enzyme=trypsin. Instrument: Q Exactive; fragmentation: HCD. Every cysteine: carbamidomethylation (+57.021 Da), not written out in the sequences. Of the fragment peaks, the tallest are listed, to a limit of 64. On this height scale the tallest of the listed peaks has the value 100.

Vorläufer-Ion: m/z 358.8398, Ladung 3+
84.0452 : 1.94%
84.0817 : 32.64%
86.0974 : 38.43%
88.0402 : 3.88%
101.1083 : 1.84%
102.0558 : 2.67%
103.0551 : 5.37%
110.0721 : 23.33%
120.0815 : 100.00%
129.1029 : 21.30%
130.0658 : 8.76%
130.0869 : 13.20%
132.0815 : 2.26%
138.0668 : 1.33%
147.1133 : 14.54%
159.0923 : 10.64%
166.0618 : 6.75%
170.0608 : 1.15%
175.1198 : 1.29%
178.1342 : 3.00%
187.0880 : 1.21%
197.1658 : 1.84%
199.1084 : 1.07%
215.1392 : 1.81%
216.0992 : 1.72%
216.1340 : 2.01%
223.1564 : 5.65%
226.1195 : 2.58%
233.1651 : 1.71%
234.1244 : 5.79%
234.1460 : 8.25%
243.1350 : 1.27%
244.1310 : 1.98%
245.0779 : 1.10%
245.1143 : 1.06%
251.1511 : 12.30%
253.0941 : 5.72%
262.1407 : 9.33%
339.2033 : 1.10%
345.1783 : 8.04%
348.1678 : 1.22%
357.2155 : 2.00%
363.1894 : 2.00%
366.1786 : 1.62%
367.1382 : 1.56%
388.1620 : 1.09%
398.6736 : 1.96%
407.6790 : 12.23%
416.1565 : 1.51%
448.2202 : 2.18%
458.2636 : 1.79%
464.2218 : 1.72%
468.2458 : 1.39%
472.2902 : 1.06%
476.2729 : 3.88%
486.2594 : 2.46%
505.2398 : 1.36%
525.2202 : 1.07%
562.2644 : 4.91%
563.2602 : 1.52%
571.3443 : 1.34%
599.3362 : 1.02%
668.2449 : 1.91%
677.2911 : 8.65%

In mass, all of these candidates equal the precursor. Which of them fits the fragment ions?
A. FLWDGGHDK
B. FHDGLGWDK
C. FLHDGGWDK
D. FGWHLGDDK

Option C, FLHDGGWDK. The matched b and y ions number 5 for A, 5 for B, 8 for C and 3 for D.

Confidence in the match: 99%
Ion assignments: {"immonium F": 120.0815, "immonium L/I": 86.0974, "immonium K-NH3": 84.0817, "immonium H": 110.0721, "y1-H2O": 129.1029, "y1": 147.1133, "y1-NH3": 130.0869, "internal LH": 251.1511, "y7++": 407.6790, "immonium W": 159.0923, "y2": 262.1407, "y6": 677.2911, "internal HD": 253.0941, "internal LH-CO": 223.1564, "y5": 562.2644, "immonium D": 88.0402, "y3": 448.2202, "y2-H2O": 244.1310, "y7-H2O++": 398.6736, "immonium K": 101.1083, "y8++": 464.2218, "y3-NH3++": 216.0992, "a2": 233.1651, "internal LHD": 366.1786, "internal HDGG": 367.1382, "internal DGGW": 416.1565, "y4": 505.2398, "y2-NH3": 245.1143}